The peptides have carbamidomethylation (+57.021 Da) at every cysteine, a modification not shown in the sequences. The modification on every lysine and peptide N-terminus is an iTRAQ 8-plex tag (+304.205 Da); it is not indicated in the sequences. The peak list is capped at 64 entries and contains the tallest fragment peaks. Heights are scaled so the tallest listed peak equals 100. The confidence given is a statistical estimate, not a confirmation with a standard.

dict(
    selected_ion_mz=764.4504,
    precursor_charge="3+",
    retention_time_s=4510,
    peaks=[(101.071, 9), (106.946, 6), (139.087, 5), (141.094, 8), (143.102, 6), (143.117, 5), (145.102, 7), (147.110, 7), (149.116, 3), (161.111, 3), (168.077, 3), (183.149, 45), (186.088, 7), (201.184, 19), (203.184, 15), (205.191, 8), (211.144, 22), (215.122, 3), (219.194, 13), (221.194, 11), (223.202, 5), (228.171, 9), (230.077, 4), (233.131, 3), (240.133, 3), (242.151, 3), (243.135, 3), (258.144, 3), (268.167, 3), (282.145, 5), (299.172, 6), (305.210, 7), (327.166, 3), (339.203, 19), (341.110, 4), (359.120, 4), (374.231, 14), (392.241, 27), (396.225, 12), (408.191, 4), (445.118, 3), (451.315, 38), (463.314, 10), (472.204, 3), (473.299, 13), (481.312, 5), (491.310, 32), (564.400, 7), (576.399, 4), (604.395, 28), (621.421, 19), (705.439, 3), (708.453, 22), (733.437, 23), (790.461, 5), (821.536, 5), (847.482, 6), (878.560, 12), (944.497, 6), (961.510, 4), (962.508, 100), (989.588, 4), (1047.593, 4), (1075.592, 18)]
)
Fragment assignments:
101.071	Imm-Q
183.149	int IP-CO
186.088	int QG
211.144	int IP
230.077	int GGD
240.133	int GLS-H2O
242.151	int LQ
243.135	int LE
258.144	int GLS
299.172	int LQG
305.210	tag ion
339.203	int PLQ
359.120	int EGGD
392.241	b1
396.225	int PLQG
451.315	y1
463.314	a2
473.299	b2-H2O
491.310	b2
564.400	y2
576.399	a3
604.395	b3
621.421	y3
705.439	a4
708.453	y4
733.437	b4
790.461	b5
821.536	y5
847.482	b6
878.560	y6
944.497	b7-H2O
962.508	b7
989.588	y7-NH3
1047.593	a8
1075.592	b8
Best candidate: SVLEGGDIPLQGLSGLK
Certainty: confident, 99%
Formula: C88[13C]14H175N25[15N]2O31
Matched intensity: 74%
Backbone bonds with an ion: 14 of 16
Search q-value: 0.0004
Residues whose order the peaks leave open: P9-Q11

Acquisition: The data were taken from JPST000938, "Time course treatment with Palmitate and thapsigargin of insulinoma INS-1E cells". In terms of species, the sample is from Rattus rattus. Enzyme: trypsin. The spectra come from LTQ Orbitrap Velos, and fragmentation was by HCD.